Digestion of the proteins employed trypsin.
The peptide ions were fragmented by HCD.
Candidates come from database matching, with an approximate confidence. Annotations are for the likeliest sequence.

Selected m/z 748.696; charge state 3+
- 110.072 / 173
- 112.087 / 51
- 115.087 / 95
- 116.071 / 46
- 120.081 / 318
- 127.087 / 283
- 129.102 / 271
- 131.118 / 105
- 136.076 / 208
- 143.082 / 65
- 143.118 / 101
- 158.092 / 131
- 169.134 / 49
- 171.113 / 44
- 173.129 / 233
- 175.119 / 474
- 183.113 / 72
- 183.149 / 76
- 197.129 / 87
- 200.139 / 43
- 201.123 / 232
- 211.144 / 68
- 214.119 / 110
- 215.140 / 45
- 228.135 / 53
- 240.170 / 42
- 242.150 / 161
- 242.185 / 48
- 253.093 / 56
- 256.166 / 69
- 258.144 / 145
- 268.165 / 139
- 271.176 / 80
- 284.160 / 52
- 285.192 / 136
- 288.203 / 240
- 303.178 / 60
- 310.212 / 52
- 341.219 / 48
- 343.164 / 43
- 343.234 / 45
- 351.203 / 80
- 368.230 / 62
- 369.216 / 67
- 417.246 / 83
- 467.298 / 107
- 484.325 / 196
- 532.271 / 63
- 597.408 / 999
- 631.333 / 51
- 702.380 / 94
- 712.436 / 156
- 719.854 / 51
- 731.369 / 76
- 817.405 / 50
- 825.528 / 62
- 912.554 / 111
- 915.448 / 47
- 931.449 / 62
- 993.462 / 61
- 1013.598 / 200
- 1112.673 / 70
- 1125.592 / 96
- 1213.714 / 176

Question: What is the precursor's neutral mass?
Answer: Mass (neutral) 2243.066 Da, computed as (m/z − 1.00728) × 3.

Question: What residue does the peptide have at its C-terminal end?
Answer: R (arginine).

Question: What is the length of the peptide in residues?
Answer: The peptide has 20 residues.

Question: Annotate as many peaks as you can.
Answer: 175.119: y1, 120.081: immonium F, 288.203: y2, 110.072: immonium H, 158.092: y1-NH3, 115.087: a2, 702.380: y6, 417.246: y3, 271.176: y2-NH3, 256.166: b3, 143.082: b2, 532.271: y4, 931.449: y8, 112.087: immonium R-NH3, 817.405: y7, 343.164: internal-LND

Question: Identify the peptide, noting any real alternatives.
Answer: AALALHDC[+57.0215]FSNLNDAVDEIR (99%)